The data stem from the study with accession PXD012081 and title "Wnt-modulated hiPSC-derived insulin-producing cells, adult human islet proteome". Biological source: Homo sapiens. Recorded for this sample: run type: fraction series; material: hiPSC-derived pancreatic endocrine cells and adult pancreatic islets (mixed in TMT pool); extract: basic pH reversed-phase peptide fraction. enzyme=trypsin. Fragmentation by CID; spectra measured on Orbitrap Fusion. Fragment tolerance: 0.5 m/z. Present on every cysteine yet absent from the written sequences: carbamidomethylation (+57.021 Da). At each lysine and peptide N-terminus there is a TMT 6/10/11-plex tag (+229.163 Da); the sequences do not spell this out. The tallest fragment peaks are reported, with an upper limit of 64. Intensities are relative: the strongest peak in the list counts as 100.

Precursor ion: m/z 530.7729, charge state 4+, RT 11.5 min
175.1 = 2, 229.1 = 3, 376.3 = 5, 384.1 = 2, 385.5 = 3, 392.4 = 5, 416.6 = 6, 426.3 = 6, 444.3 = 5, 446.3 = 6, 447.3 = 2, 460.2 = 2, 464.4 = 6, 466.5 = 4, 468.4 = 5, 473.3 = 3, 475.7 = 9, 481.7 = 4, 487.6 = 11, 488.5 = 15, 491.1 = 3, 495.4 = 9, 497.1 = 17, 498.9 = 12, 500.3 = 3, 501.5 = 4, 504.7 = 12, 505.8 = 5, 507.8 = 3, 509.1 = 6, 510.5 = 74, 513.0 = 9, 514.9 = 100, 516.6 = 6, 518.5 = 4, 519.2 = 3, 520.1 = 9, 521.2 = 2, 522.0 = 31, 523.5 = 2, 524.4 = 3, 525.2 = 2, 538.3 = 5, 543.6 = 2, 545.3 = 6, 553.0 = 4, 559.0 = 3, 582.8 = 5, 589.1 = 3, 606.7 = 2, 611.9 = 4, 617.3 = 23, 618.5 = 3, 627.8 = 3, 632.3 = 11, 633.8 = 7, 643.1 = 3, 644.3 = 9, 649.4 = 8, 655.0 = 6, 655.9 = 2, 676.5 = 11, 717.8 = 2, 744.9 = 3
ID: TEEEKM[+15.9949]EHSVAAER
Certainty: very high, 99%
Alternatives: none
PTMs: oxidation on M6 | Precursor error: +0.2 ppm | Backbone bonds with an ion: 6 of 13 | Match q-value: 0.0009 | Protein: Acyl-coenzyme A thioesterase 11 (ACOT11, Q8WXI4) | Residues: 167-180 | Measured neutral mass: 2119.062 Da | Order taken from the database: T1-E2, E3-E7, A11-E13
Assignments: 175.1 = y(1); 446.3 = y(4); 447.3 = y(4) isotope; 460.2 = b(2); 497.1 = b(8) 3+; 545.3 = y(5); 632.3 = y(6); 649.4 = b(13) 3+; 676.5 = b(7) 2+